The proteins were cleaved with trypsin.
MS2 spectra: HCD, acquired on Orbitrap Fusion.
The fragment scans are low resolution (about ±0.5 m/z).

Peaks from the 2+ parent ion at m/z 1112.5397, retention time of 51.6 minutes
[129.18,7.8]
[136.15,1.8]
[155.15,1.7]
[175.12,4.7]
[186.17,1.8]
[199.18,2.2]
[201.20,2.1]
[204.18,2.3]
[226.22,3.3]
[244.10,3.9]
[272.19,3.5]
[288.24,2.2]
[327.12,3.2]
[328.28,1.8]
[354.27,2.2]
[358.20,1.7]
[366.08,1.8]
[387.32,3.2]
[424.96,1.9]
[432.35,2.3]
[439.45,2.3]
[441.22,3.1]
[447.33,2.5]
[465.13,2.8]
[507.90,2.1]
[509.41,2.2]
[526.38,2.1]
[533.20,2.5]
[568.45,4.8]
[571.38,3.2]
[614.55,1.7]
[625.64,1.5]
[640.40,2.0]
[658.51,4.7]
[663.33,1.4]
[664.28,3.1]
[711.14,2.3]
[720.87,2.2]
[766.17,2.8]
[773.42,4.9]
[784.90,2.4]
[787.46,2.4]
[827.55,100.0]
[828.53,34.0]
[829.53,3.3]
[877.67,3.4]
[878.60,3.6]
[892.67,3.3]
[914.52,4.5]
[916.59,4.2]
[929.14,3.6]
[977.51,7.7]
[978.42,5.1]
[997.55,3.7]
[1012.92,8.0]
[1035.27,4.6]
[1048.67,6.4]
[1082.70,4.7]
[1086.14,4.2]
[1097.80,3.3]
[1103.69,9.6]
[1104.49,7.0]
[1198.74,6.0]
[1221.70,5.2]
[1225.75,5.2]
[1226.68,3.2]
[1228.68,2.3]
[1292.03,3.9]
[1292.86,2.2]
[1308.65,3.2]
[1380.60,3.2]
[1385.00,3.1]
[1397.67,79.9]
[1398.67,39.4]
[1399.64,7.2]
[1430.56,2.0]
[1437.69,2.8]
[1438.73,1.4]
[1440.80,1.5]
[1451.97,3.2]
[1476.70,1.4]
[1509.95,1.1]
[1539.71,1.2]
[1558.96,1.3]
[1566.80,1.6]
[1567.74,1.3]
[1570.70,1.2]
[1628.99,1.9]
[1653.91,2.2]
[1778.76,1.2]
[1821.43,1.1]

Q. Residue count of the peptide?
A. It has 20 residues.

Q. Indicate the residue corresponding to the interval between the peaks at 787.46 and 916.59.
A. The step is 129.13; glutamate (E) has residue mass 129.04 and matches it.

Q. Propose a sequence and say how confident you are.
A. KAKENSEESGEFDDLVSALR
Certainty: 99%

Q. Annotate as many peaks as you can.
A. y1+ = 175.12, y2+ = 288.24, y7+ = 773.42, y11+ = 1221.70, y13+ = 1437.69, y15+ = 1653.91, y15++ = 827.55, y19++ = 1048.67, b5+ = 571.38, b7+ = 787.46, b8+ = 916.59, b4-H2O+ = 439.45, precursor-H2O++ = 1103.69, y13+ isotope = 1438.73

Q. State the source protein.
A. Disheveled-associated activator of morphogenesis 1 (DAAM1, Q9Y4D1), residues 1022 to 1041.

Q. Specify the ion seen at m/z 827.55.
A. Peak m/z 827.55 -> y15++: the last 15 residues (SEESGEFDDLVSALR), charge 2+.

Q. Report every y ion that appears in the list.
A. y1, y2, y7, y11, y13, y15 and y19.

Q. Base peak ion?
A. The peak at m/z 827.55 is y15++: the last 15 residues (SEESGEFDDLVSALR), charge 2+.